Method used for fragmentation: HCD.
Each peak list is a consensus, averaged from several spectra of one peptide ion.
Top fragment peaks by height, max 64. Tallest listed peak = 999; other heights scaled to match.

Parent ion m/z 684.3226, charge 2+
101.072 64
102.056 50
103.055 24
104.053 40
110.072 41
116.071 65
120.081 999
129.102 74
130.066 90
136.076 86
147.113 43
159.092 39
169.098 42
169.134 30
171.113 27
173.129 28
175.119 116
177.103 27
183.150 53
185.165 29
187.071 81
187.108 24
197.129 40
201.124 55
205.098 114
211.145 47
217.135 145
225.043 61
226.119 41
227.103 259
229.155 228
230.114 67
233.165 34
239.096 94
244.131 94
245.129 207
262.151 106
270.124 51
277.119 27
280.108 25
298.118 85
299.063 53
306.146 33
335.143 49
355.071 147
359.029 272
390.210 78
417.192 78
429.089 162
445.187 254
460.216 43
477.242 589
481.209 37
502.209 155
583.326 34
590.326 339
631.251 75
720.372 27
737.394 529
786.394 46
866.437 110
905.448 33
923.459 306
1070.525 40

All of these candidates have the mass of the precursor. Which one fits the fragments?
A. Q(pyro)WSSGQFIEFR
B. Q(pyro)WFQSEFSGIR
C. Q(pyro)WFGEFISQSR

Choice C, Q(pyro)WFGEFISQSR. Ion matches (b and y): 3 for A, 5 for B and 13 for C.

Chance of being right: 0.99
Identified fragments:
101.072  imm(Q)
102.056  imm(E)
120.081  imm(F)
159.092  imm(W)
173.129  int IS-CO
175.119  y1
177.103  int FG-CO
187.071  int GE
201.124  int IS
205.098  int FG
262.151  y2
270.124  a2
277.119  int EF
280.108  b2-H2O
298.118  b2
390.210  y3
417.192  a3
445.187  b3
460.216  y4-NH3
477.242  y4
481.209  int FGEF
502.209  b4
590.326  y5
631.251  b5
720.372  y6-NH3
737.394  y6
866.437  y7
905.448  y8-H2O
923.459  y8
1070.525  y9